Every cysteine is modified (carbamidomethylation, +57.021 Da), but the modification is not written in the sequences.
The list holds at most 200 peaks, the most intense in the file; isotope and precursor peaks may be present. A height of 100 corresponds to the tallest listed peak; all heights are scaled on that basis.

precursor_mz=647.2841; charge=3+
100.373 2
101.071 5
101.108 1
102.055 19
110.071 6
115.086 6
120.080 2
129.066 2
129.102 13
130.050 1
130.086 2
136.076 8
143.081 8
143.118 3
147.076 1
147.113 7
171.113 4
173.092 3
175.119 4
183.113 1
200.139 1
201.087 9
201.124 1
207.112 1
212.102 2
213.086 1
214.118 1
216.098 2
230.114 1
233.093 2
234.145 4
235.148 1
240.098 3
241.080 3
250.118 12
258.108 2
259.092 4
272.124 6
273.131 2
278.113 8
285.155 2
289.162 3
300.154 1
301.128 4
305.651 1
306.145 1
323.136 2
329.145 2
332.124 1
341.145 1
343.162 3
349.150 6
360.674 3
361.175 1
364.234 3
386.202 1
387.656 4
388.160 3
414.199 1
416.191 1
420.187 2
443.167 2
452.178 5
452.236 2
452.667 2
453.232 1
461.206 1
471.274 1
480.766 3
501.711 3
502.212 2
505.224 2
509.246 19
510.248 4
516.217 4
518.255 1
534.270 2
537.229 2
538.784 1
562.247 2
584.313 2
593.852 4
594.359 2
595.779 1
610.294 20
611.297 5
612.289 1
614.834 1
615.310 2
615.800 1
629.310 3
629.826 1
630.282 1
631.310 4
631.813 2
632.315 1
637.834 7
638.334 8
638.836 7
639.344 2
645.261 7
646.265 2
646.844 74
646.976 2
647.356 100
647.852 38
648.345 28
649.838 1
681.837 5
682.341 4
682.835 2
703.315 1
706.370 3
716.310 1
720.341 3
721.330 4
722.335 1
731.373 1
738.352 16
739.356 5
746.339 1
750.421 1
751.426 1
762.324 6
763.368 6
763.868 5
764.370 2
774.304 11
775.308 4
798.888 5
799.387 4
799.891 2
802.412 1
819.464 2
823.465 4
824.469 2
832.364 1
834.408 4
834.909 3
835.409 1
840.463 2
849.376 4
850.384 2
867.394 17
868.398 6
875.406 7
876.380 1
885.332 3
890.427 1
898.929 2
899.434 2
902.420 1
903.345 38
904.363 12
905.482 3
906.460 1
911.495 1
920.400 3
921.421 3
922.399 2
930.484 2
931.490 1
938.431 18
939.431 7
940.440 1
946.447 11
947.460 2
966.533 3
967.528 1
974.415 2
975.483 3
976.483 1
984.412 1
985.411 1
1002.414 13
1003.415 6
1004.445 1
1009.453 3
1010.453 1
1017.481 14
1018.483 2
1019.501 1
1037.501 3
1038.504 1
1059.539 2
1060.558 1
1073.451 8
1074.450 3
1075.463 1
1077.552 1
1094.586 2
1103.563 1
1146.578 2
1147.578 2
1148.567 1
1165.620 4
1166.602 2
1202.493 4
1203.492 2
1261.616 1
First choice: HYSQEEEVAEQTGYNR
Confidence: 99%
Error: -2.0 ppm
Cleavages seen: 12 of 15
Order taken from the database: H1-Y2, S3-Q4, G13-Y14
Peak labels:
101.071 immonium Q
102.055 immonium E
110.071 immonium H
136.076 immonium Y
143.118 internal-VA-CO
171.113 internal-VA
173.092 internal-AE-CO
175.119 y_1
201.087 internal-AE
212.102 internal-QT-H2O
216.098 internal-SQ
230.114 internal-QT
240.098 internal-QE-H2O
241.080 internal-EE-H2O
250.118 internal-YN-CO
258.108 internal-QE
259.092 internal-EE
273.131 a_2
278.113 internal-YN
289.162 y_2
300.154 internal-EVA
301.128 b_2
305.651 y_5²⁺
323.136 b_5²⁺
329.145 internal-AEQ
360.674 y_6-H2O²⁺
361.175 y_6-H2O²⁺ M+1
387.656 b_6²⁺
388.160 b_6²⁺ M+1
443.167 b_7-H2O²⁺
452.178 b_7²⁺
461.206 y_8-NH3²⁺
501.711 b_8²⁺
502.212 b_8²⁺ M+1
509.246 y_4
510.248 y_4 M+1
516.217 b_4
537.229 b_9²⁺
610.294 y_5
611.297 y_5 M+1
645.261 b_5
646.265 b_5 M+1
716.310 b_12²⁺
720.341 y_6-H2O
721.330 y_6-NH3
722.335 y_6-NH3 M+1
738.352 y_6
739.356 y_6 M+1
774.304 b_6
775.308 b_6 M+1
849.376 y_7-H2O
850.384 y_7-H2O M+1
867.394 y_7
868.398 y_7 M+1
885.332 b_7-H2O
903.345 b_7
938.431 y_8
939.431 y_8 M+1
940.440 y_8 M+2
974.415 a_8
984.412 b_8-H2O
985.411 b_8-H2O M+1
1002.414 b_8
1003.415 b_8 M+1
1037.501 y_9
1038.504 y_9 M+1
1073.451 b_9
1074.450 b_9 M+1
1202.493 b_10
1203.492 b_10 M+1

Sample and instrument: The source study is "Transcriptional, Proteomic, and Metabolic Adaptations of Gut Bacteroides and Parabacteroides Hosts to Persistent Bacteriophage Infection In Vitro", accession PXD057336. Cleavage enzyme: trypsin. Data were collected with HCD fragmentation on Orbitrap Exploris 480.